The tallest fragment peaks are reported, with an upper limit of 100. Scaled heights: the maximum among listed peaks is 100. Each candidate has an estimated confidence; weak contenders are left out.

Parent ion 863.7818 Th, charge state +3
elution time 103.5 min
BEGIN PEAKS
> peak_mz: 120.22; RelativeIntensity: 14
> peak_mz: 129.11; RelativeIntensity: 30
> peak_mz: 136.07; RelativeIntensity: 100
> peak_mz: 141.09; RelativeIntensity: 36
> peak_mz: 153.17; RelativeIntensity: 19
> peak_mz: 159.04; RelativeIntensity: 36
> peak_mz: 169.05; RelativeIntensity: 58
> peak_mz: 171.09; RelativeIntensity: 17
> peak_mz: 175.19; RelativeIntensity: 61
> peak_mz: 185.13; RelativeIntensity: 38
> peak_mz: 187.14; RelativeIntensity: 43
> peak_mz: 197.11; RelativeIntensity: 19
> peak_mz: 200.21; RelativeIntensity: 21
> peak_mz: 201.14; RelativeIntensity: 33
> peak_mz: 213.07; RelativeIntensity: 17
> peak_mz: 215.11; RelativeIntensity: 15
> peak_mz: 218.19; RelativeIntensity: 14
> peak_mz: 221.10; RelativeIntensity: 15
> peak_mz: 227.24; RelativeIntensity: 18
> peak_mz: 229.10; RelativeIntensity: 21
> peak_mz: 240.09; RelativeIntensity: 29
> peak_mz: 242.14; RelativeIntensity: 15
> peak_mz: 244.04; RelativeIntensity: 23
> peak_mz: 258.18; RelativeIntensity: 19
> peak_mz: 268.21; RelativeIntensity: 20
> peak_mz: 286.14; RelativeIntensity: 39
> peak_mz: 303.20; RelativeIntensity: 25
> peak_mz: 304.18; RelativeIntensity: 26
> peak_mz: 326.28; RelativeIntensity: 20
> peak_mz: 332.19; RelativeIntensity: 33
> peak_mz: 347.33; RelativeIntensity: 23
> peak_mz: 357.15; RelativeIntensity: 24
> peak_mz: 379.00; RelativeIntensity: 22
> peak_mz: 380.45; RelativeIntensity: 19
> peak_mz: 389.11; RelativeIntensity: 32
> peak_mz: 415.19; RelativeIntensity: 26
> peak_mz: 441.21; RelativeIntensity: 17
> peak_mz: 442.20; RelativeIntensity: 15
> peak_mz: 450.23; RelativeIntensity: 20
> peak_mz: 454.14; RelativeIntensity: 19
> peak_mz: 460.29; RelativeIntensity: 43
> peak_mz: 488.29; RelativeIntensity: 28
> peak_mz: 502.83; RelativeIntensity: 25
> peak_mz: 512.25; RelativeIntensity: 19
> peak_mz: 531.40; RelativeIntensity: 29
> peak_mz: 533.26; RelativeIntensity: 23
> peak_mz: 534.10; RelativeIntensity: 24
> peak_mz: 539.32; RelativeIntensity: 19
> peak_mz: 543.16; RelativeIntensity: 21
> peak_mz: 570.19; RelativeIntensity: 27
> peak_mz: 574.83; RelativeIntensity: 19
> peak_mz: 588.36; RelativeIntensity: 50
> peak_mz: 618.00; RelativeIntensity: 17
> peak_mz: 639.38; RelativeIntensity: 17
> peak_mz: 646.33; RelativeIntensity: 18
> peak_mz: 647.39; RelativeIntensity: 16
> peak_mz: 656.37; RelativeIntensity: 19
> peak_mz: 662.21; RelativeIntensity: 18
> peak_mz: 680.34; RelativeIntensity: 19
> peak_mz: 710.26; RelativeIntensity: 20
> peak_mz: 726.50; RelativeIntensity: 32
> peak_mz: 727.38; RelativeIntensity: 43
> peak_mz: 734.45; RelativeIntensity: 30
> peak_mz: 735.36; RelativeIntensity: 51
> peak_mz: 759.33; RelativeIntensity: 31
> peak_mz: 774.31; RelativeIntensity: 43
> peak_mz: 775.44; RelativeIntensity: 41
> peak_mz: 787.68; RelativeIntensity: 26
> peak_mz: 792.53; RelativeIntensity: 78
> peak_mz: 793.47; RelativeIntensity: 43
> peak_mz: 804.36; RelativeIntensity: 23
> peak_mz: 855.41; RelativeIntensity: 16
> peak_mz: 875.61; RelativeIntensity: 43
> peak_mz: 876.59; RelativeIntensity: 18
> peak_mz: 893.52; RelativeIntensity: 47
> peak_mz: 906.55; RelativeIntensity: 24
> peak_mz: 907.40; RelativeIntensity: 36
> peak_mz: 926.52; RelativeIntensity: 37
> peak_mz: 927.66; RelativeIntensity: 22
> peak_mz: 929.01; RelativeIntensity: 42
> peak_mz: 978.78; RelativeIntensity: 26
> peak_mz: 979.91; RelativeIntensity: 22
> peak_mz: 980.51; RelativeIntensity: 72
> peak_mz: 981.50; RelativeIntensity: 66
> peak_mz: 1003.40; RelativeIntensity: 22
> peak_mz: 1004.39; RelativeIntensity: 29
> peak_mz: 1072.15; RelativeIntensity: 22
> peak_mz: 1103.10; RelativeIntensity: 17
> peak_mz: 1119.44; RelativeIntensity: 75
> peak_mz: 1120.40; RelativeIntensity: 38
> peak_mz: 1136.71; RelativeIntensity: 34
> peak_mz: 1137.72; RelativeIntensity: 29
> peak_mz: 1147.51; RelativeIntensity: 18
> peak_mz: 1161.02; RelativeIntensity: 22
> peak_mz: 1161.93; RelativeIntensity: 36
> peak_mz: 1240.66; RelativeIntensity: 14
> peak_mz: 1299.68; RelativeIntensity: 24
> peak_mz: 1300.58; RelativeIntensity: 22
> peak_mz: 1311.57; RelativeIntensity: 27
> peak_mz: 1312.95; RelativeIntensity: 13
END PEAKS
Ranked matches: {"DAVEQLAQAPVPAYGVSTGFGALATR": 0.99}
Mods: none | Precursor error: +0.0 ppm | Cleavages seen: 18 of 25 | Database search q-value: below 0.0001 | Protein match: Histidine ammonia-lyase (hutH, A0QRN7) | Taxon: Mycolicibacterium smegmatis | Observed mass: 2588.324 Da | Order taken from the database: D1-A2, Q5-L6, A7-Q8, P10-V11, P12-A13, G15-V16, A24-T25
Fragment assignments: [(120.22, "imm(F)"), (136.07, "imm(Y)"), (159.04, "a2"), (169.05, "b2-18"), (175.19, "y1"), (187.14, "b2"), (258.18, "a3 or y2-18"), (286.14, "b3"), (347.33, "y3"), (415.19, "b4"), (460.29, "y4"), (531.40, "y5"), (588.36, "y6"), (646.33, "b13^2+"), (656.37, "b6"), (727.38, "b7 or b14^2+"), (734.45, "y15^2+"), (735.36, "y7"), (792.53, "y8"), (793.47, "y8 iso1"), (855.41, "b8"), (893.52, "y9"), (926.52, "b9"), (927.66, "b9 iso1"), (980.51, "y10"), (1136.71, "y12"), (1137.72, "y12 iso1"), (1299.68, "y13"), (1300.58, "y13 iso1")]

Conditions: The specimen is from Mycolicibacterium smegmatis. Recorded for this sample: material: whole cells; medium: Middlebrook 7H9; time: mid-exponential phase (OD600 0.8); genotype: wild type. The digest was prepared with trypsin. The mass spectrometer was Orbitrap Fusion. Expect fragment mass errors of up to 0.5 m/z.